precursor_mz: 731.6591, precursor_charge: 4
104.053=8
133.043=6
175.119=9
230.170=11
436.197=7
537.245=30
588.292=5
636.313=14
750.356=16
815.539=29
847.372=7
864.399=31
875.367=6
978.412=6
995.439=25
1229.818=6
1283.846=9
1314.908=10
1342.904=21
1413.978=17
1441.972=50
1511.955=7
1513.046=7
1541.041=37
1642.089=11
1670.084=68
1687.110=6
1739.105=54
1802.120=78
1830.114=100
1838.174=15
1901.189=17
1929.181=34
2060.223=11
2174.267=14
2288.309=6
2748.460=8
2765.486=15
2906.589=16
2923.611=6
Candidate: (tmt)-LK(tmt)DGK(tmt)LVVEC(cam)VMNNVTC(cam)TR
Reliability: secure
Modifications: a TMT 6/10/11-plex tag on the N-terminus, a TMT 6/10/11-plex tag on K2, a TMT 6/10/11-plex tag on K5, carbamidomethylation on C10 and carbamidomethylation on C17; Monoisotopic mass: 2922.6062 Da; Precursor mass error: +0.4 ppm; Explained intensity: 83%; Backbone bonds with an ion: 14 of 18; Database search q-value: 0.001; From protein: Fatty acid-binding protein 5 (FABP5, Q01469); Location: 111-129; Stretches of unproven order: L1-D3, G4-K5, C17-T18
Fragment ions: 104.053 is Imm-M, 133.043 is Imm-C(cam), 175.119 is y1, 230.170 is cleaved tag, 436.197 is y3, 537.245 is y4, 636.313 is y5, 750.356 is y6, 815.539 is b3, 847.372 is y7-NH3, 864.399 is y7, 978.412 is y8-NH3, 995.439 is y8, 1229.818 is b5, 1314.908 is a6, 1342.904 is b6, 1413.978 is a7, 1441.972 is b7, 1513.046 is a8, 1541.041 is b8, 1642.089 is a9, 1670.084 is b9, 1802.120 is a10, 1830.114 is b10, 1901.189 is a11, 1929.181 is b11, 2060.223 is b12, 2174.267 is b13, 2288.309 is b14, 2923.611 is parent

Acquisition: Organism of origin: Homo sapiens. Sample conditions: material: esophageal biopsy; multiplexed: Barrett's esophagus, paired adjacent normal and non-Barrett's control biopsies. The digestion used trypsin. The peptides were measured on Q Exactive HF-X. The software merged each recognised isotope cluster into one peak at charge 1.